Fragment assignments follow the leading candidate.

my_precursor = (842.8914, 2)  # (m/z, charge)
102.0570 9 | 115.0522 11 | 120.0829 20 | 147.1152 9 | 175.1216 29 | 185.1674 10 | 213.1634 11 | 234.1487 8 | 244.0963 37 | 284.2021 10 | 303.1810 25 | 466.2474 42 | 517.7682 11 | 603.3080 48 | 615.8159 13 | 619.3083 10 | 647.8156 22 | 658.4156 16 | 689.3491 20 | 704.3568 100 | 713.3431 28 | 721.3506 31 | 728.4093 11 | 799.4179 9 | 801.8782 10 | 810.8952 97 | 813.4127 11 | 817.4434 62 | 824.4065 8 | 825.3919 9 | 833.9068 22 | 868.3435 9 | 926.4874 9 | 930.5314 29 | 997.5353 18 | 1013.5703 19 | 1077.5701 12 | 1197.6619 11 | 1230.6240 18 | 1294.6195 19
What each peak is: 175.1216 [y1 +R] | 303.1810 [y2 +Q] | 466.2474 [y3 +Y] | 603.3080 [y4 +H] | 704.3568 [y5 +T] | 817.4434 [y6 +I] | 930.5314 [y7 +I] | 1077.5701 [y8 +M(ox)] | 619.3083 [y9++ +C(cam)] | 1294.6195 [y10 +G] | 647.8156 [y10++] | 721.3506 [y11++ +F] | 115.0522 [b2 +GG] | 244.0963 [b3 +E] | 868.3435 [b8] | 1013.5703 [y8-CH4SO] | 1230.6240 [y10-CH4SO] | 615.8159 [y10-CH4SO++] | 689.3491 [y11-CH4SO++] | 810.8952 [precursor-CH4SO++] | 102.0570 [immonium E] | 120.0829 [immonium F]
Hits:
#1 GGEFGC(cam)M(ox)IITHYQR | secure, 99%
Modifications: carbamidomethylation on C6 and oxidation on M7
Molecular formula: C72H109N21O22S2
Monoisotopic mass: 1683.7497 Da
Cleavages seen: 12 of 13
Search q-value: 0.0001
Neutral mass: 1683.768 Da

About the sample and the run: The sample: material: bacterial cells; medium: meat simulation medium; time: exponential growth phase. For digestion, trypsin was used. Mass spectrometer Q Exactive HF-X, fragmentation HCD.